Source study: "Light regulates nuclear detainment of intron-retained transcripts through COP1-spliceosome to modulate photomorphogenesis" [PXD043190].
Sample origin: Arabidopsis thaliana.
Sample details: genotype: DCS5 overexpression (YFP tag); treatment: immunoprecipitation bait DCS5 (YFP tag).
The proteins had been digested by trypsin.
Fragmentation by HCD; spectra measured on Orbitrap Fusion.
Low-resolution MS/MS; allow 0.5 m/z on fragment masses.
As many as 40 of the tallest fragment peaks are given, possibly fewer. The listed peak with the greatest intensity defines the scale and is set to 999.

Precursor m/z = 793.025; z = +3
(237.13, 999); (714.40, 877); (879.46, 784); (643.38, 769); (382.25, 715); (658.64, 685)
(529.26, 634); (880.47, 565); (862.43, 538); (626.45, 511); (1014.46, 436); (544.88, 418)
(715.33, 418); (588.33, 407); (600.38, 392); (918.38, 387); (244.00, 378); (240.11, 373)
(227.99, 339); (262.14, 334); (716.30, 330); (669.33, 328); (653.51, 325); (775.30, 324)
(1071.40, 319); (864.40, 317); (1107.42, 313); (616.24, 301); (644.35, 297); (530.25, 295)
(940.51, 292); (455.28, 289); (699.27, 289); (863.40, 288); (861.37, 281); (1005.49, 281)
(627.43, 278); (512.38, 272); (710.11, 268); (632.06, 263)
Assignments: 237.13 y(2) +AF; 879.46 y(8); 529.26 b(5); 616.24 b(6) +S; 918.38 b(10); 1005.49 b(11) +S; 940.51 b(20)++; 1071.40 b(22)++ +FN; 861.37 y(8)-H2O; 382.25 b(4)-H2O; 512.38 b(5)-NH3; 669.33 b(7)-H2O; 632.06 b(14)-H2O++; 530.25 b(5) isotope; 880.47 y(8) isotope
Candidate sequences:
1) SSKPESASGSSTSSAM[Oxidation]PGLNFNAF - strong
Mods: oxidation on M16
Molecular formula: C99H153N27O39S
Share of listed intensity explained: 40%
Backbone bonds with an ion: 7 of 23
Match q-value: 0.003
Observed mass: 2376.053 Da
Termini: one end was not made by the enzyme